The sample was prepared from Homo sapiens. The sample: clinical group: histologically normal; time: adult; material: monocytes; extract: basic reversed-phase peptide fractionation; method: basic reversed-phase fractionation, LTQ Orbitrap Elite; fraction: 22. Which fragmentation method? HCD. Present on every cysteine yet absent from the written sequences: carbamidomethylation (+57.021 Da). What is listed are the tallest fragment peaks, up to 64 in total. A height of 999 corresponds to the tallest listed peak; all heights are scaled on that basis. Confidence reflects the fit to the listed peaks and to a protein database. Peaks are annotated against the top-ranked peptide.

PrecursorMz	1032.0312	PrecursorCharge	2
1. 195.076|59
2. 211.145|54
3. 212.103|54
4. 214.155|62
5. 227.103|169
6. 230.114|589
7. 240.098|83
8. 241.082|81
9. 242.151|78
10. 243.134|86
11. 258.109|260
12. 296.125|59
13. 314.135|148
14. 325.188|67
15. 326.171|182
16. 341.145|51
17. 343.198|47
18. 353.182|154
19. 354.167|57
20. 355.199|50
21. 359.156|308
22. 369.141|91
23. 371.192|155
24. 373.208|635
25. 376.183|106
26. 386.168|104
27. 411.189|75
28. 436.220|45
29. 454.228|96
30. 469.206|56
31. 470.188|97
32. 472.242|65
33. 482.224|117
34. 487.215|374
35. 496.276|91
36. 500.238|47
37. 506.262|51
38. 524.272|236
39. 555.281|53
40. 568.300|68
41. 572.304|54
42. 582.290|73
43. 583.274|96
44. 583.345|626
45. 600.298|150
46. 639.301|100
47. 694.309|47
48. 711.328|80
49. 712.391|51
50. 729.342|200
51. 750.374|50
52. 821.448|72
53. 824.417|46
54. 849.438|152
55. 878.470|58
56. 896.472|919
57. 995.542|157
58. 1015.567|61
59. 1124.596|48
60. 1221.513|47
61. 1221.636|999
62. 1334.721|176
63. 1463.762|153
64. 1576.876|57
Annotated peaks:
373.208  y3
583.345  y5
712.391  y6
896.472  y8
995.542  y9
1221.636  y11
1334.721  y12
1463.762  y13
230.114  b2
359.156  b3
487.215  b4
600.298  b5
729.342  b6
355.199  y3-H2O
878.470  y8-H2O
212.103  b2-H2O
341.145  b3-H2O
469.206  b4-H2O
470.188  b4-NH3
582.290  b5-H2O
583.274  b5-NH3
711.328  b6-H2O
824.417  b7-H2O
572.304  a5
211.145  internal-LP
214.155  internal-QI-CO
227.103  internal-PE
240.098  internal-QE-H2O
242.151  internal-QI
243.134  internal-IE
258.109  internal-QE
296.125  internal-PSE-H2O
314.135  internal-PSE
326.171  internal-PEV
353.182  internal-EQI-H2O
371.192  internal-EQI
386.168  internal-QEQ
411.189  internal-PSEP
500.238  internal-EQIE
524.272  internal-PSEPL
639.301  internal-PEVPSE
Suggested sequence: TQEQIELPEVPSEPLPEK
Assignment confidence: 99%
PTMs: none; Elemental formula: C91H147N21O33; Mass error: +0.4 ppm; Organism: Homo sapiens; Measured neutral mass: 2062.048 Da; Order not fixed by the main ion series: T1-Q2, P8-E9, P11-S12, P14-L15, P16-K18